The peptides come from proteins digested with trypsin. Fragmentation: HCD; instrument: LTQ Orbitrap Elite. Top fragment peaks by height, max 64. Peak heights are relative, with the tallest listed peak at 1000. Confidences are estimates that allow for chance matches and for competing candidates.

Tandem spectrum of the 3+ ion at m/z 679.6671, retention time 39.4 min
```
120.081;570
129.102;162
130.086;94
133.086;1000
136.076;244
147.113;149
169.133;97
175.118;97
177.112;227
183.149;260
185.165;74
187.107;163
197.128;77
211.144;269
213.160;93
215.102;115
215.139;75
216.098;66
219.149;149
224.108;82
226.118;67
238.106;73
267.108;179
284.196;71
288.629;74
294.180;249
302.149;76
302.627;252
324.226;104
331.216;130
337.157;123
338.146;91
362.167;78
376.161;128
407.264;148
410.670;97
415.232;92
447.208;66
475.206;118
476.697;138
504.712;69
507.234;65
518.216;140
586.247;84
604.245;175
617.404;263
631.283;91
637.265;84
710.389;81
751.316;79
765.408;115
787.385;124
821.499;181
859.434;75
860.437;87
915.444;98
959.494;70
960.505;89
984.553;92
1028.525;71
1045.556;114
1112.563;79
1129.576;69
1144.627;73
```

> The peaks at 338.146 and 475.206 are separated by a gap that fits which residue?
The residue matching the gap of 137.060 is histidine (H), residue mass 137.059.

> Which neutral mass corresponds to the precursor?
The expression (m/z − 1.00728) × 3 evaluates to 2035.979 Da.

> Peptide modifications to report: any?
The answer is no.

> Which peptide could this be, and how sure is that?
* HEAHEFSNTYGFPIIFK (confidence 99%)

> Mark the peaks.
{"imm F": 120.081, "y1-H2O": 129.102, "y1-NH3": 130.086, "imm Y": 136.076, "y1": 147.113, "int PI-CO": 183.149, "int PI": 211.144, "int NT": 216.098, "b4(2+)": 238.106, "b2": 267.108, "y2": 294.180, "int GFP": 302.149, "b5(2+)": 302.627, "int PII": 324.226, "b3": 338.146, "b6(2+)": 376.161, "y3": 407.264, "b7-H2O(2+)": 410.670, "int GFPI": 415.232, "a4": 447.208, "b4": 475.206, "b8(2+)": 476.697, "b9-H2O(2+)": 518.216, "b5": 604.245, "y5": 617.404, "b11(2+)": 637.265, "b6": 751.316, "y7": 821.499, "y8": 984.553}